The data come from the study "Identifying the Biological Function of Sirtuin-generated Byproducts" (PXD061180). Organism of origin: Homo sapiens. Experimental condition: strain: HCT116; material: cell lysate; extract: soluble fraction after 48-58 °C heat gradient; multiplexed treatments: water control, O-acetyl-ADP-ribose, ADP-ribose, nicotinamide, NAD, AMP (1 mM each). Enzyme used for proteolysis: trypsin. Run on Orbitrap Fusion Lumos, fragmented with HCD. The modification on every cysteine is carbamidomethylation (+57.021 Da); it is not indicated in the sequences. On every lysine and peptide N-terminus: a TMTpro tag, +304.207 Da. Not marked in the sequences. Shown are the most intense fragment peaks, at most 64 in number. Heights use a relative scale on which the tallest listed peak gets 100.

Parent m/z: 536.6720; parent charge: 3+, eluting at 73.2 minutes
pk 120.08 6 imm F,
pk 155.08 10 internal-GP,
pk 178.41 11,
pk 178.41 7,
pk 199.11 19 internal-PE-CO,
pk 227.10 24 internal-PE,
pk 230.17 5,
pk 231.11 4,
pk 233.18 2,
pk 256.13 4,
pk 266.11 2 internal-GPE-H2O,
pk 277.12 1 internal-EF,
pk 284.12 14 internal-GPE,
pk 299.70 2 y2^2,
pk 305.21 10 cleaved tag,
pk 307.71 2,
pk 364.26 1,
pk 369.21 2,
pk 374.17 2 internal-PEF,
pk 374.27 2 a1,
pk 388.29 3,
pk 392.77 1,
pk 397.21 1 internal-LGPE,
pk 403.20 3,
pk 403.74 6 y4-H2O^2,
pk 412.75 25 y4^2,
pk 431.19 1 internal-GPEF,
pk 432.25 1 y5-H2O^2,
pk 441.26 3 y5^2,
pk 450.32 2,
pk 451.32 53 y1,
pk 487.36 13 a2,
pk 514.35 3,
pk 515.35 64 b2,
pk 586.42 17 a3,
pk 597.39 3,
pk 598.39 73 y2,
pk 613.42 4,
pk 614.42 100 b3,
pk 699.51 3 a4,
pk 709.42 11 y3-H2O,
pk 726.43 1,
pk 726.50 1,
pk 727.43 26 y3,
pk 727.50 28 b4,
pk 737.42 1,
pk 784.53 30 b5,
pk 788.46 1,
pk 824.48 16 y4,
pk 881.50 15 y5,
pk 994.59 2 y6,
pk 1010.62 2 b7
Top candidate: PLVLGPEFK
Posterior probability: 99%
Other possibilities: -
PTMs: only the fixed ones | Formula: C65[13C]14H128N12[15N]4O18 | Calculated mass: 1606.9944 Da | Precursor mass error: -0.1 ppm | Bond coverage: 7 of 8 | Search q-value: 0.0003 | From protein: N-acetylgalactosaminyltransferase 7 (GALNT7, Q86SF2) | Residues: 155-163 | Taxon: Homo sapiens | Neutral mass: 1606.994 Da | Residues whose order the peaks leave open: P1-L2